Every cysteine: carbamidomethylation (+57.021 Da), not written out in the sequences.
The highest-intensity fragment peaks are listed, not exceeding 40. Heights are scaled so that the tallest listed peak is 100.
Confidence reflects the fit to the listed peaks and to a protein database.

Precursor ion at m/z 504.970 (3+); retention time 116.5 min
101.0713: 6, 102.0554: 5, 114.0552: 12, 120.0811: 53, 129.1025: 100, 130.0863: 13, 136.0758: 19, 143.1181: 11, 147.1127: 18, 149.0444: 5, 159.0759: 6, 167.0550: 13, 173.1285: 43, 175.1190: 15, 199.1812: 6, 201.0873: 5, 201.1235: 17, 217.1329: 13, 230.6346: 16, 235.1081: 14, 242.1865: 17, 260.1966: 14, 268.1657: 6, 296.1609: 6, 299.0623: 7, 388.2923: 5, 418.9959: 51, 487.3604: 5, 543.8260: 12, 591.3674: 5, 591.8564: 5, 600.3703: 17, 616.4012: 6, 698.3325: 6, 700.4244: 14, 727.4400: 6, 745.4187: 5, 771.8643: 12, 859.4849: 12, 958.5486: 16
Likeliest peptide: [Acetyl]-ASLLKVDQEVKLK [very high]
Calculated mass: 1511.8923 Da
Protein's organism: Homo sapiens
Order taken from the database: D7-Q8
Peak annotations:
129.1025: y1-H2O+
147.1127: y1+
600.3703: y10++
242.1865: y2-H2O+
958.5486: y8+
700.4244: y12++
260.1966: y2+
130.0863: y1-NH3+
114.0552: b1+
859.4849: y7+
543.8260: y9++
616.4012: y5+
101.0713: Imm-Q
727.4400: y6-NH3+
296.1609: b3-H2O+
591.8564: y10-NH3++
388.2923: y3+
487.3604: y4+
591.3674: y10-H2O++
201.0873: b2+
102.0554: Imm-E

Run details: The material is from Homo sapiens. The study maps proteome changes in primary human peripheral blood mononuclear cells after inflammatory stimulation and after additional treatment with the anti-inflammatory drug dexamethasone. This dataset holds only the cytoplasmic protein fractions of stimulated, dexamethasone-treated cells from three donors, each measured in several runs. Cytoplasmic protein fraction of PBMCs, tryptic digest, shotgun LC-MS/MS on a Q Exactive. Conditions of this sample: material: peripheral blood mononuclear cells; treatment: inflammatory stimulation plus dexamethasone; extract: cytoplasmic proteins. Proteins were proteolysed with trypsin. MS/MS fragmentation: HCD.